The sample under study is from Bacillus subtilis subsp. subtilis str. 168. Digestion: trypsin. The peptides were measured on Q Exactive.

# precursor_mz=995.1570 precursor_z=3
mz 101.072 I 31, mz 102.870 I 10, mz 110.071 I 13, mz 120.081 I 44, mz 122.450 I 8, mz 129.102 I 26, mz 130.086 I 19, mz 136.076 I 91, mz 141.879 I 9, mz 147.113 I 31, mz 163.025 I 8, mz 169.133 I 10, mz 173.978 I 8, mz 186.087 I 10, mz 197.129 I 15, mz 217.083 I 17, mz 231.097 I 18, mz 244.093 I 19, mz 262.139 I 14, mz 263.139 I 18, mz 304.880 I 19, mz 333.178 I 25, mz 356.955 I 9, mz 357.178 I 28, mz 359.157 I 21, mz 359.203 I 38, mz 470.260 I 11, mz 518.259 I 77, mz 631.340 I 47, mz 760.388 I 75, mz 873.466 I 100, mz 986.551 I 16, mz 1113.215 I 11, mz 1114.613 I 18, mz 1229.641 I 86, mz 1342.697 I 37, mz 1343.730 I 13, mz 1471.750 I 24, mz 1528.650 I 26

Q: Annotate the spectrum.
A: y(1) +K 147.113; y(2) +D 262.139; y(3) +A 333.178; y(5) +GQ 518.259; y(6) +L 631.340; y(7) +E 760.388; y(8) +I 873.466; y(9) +I 986.551; y(10) +Q 1114.613; y(11) +D 1229.641; y(12) +I 1342.697; b(2) +TE 231.097; b(3) +Q 359.157; b(13) 1528.650; y(1)-H2O 129.102; y(1)-NH3 130.086; int GQ 186.087; int SE 217.083; int DQ 244.093; int IDQ 357.178; int IIDQ 470.260; immonium Q 101.072; immonium Y 136.076

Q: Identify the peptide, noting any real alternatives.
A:
- TEQAGNKEQYYSEIIDQIIELGQADK (firm)

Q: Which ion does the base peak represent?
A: The annotation at m/z 873.466 is y(8), which stands for the last 8 residues (IELGQADK), charge 1+.

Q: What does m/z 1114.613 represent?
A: Identity of m/z 1114.613: y(10) - the last 10 residues (QIIELGQADK), charge 1+.